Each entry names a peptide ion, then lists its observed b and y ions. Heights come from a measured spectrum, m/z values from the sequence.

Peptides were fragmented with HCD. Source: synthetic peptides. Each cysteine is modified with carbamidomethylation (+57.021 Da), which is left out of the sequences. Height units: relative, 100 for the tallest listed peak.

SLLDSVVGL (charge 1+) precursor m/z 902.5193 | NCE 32
```
	m/z: 189.123, abundance: 5, ann: y2
	m/z: 201.123, abundance: 100, ann: b2
	m/z: 288.192, abundance: 26, ann: y3
	m/z: 314.207, abundance: 51, ann: b3
	m/z: 429.234, abundance: 79, ann: b4
	m/z: 516.266, abundance: 60, ann: b5
	m/z: 615.335, abundance: 46, ann: b6
	m/z: 714.403, abundance: 6, ann: b7
```

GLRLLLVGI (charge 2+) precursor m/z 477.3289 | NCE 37
```
	m/z: 132.102, abundance: 40, ann: y1
	m/z: 171.113, abundance: 8, ann: b2
	m/z: 189.123, abundance: 55, ann: y2
	m/z: 288.192, abundance: 4, ann: y3
	m/z: 327.214, abundance: 17, ann: b3
	m/z: 440.298, abundance: 11, ann: b4
	m/z: 553.382, abundance: 46, ann: b5
	m/z: 666.466, abundance: 100, ann: b6
	m/z: 765.535, abundance: 22, ann: b7
	m/z: 783.545, abundance: 1, ann: y7
	m/z: 822.556, abundance: 20, ann: b8
```

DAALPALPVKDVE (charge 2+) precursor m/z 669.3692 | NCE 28
```
	m/z: 148.060, abundance: 5, ann: y1
	m/z: 187.071, abundance: 21, ann: b2
	m/z: 258.108, abundance: 100, ann: b3
	m/z: 371.193, abundance: 17, ann: b4
	m/z: 468.245, abundance: 1, ann: b5
	m/z: 484.277, abundance: 21, ann: y9++
	m/z: 490.251, abundance: 5, ann: y4
	m/z: 540.819, abundance: 3, ann: y10++
	m/z: 652.366, abundance: 2, ann: b7
	m/z: 686.372, abundance: 23, ann: y6
	m/z: 799.456, abundance: 4, ann: y7
	m/z: 870.493, abundance: 2, ann: y8
	m/z: 967.546, abundance: 44, ann: y9
	m/z: 1091.609, abundance: 3, ann: b11
	m/z: 1190.678, abundance: 1, ann: b12
```

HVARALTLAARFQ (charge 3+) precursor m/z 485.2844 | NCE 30
```
	m/z: 147.076, abundance: 23, ann: y1
	m/z: 237.135, abundance: 20, ann: b2
	m/z: 268.159, abundance: 6, ann: b5++
	m/z: 294.145, abundance: 6, ann: y2
	m/z: 324.701, abundance: 11, ann: b6++
	m/z: 353.206, abundance: 6, ann: y6++
	m/z: 375.224, abundance: 14, ann: b7++
	m/z: 431.767, abundance: 11, ann: b8++
	m/z: 450.246, abundance: 3, ann: y3
	m/z: 521.283, abundance: 17, ann: y4
	m/z: 592.320, abundance: 34, ann: y5
	m/z: 609.359, abundance: 94, ann: y11++
	m/z: 648.394, abundance: 3, ann: b6
	m/z: 658.893, abundance: 100, ann: y12++
	m/z: 705.404, abundance: 14, ann: y6
	m/z: 749.442, abundance: 6, ann: b7
	m/z: 806.452, abundance: 9, ann: y7
```

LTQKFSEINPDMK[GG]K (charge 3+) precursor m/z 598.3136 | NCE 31
```
	m/z: 147.113, abundance: 6, ann: y1
	m/z: 215.139, abundance: 13, ann: b2
	m/z: 343.198, abundance: 2, ann: b3
	m/z: 366.689, abundance: 55, ann: y5++
	m/z: 389.251, abundance: 11, ann: y2
	m/z: 417.721, abundance: 4, ann: b7++
	m/z: 423.711, abundance: 4, ann: y6++
	m/z: 471.293, abundance: 4, ann: b4
	m/z: 520.291, abundance: 19, ann: y3
	m/z: 618.361, abundance: 9, ann: b5
	m/z: 635.318, abundance: 18, ann: y4
	m/z: 705.393, abundance: 5, ann: b6
	m/z: 725.872, abundance: 3, ann: y11++
	m/z: 732.371, abundance: 100, ann: y5
	m/z: 834.436, abundance: 44, ann: b7
	m/z: 840.425, abundance: 7, ann: y13++
	m/z: 846.414, abundance: 23, ann: y6
	m/z: 947.520, abundance: 15, ann: b8
	m/z: 959.498, abundance: 2, ann: y7
	m/z: 1061.563, abundance: 5, ann: b9
	m/z: 1175.573, abundance: 2, ann: y9
	m/z: 1322.641, abundance: 2, ann: y10
```

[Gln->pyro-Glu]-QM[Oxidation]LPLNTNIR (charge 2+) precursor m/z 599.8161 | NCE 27
```
	m/z: 175.119, abundance: 5, ann: y1
	m/z: 259.075, abundance: 44, ann: b2
	m/z: 288.203, abundance: 3, ann: y2
	m/z: 372.159, abundance: 21, ann: b3
	m/z: 402.246, abundance: 5, ann: y3
	m/z: 414.240, abundance: 100, ann: y7++
	m/z: 469.212, abundance: 8, ann: b4
	m/z: 470.782, abundance: 13, ann: y8++
	m/z: 503.294, abundance: 15, ann: y4
	m/z: 582.296, abundance: 3, ann: b5
	m/z: 617.337, abundance: 29, ann: y5
	m/z: 730.421, abundance: 10, ann: y6
	m/z: 797.386, abundance: 2, ann: b7
	m/z: 827.473, abundance: 65, ann: y7
	m/z: 940.557, abundance: 4, ann: y8
	m/z: 1024.513, abundance: 1, ann: b9
```